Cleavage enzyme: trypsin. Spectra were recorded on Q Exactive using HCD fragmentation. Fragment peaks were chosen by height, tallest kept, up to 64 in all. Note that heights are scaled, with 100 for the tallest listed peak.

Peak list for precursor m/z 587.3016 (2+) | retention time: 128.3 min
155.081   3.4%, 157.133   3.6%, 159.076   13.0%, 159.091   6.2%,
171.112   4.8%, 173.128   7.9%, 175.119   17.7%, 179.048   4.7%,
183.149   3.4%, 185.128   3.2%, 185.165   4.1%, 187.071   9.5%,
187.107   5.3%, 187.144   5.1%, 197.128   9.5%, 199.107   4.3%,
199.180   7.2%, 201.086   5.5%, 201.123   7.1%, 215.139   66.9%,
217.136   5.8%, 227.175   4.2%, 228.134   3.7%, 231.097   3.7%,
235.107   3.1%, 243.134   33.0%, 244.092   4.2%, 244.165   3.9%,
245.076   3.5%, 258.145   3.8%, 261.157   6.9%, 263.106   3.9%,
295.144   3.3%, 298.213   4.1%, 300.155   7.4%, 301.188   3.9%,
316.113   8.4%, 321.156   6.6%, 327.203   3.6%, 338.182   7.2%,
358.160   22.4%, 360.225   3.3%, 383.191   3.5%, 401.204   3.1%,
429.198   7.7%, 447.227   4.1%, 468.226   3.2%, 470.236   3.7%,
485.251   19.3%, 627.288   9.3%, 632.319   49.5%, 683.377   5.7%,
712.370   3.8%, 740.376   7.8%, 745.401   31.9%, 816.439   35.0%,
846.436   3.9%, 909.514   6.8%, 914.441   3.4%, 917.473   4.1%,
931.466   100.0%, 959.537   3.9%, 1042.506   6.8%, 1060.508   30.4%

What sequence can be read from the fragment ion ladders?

The precursor's neutral mass is 1172.589 Da, given m/z 587.3016 and charge 2+.

Reading from the C-terminal end, the y series starts at water plus a proton (19.018):
y1 175.119: +156.101 = R
y2 338.182: +163.063 = Y
y3 485.251: +147.069 = F
y4 632.319: +147.068 = F
y5 745.401: +113.082 = L/I
y6 816.439: +71.038 = A
y7 931.466: +115.027 = D
y8 1060.508: +129.042 = E
From: last y ion; to: whole peptide (MH+); difference: 113.09 = L/I

b ladder (N-terminus first), start = proton (1.007):
b2 243.134: +242.127 = maybe E + L/I, or K + N; order not shown
b3 358.160: +115.026 = D
b4 429.198: +71.038 = A

Result: LEDALFFYR, 1172.587 Da (calculated). The ladders do not distinguish L from I.

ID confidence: 99%
Peak identities: 175.119 -> y1; 338.182 -> y2; 485.251 -> y3; 632.319 -> y4; 745.401 -> y5; 816.439 -> y6; 931.466 -> y7; 1060.508 -> y8; 243.134 -> b2; 358.160 -> b3; 429.198 -> b4; 321.156 -> y2-NH3; 468.226 -> y3-NH3; 914.441 -> y7-NH3; 1042.506 -> y8-H2O; 215.139 -> a2; 401.204 -> a4; 157.133 -> internal AL-CO; 159.076 -> internal DA-CO; 185.128 -> internal AL; 187.071 -> internal DA; 245.076 -> internal ED; 261.157 -> internal LF; 295.144 -> internal FF; 300.155 -> internal DAL; 316.113 -> internal EDA; 447.227 -> internal DALF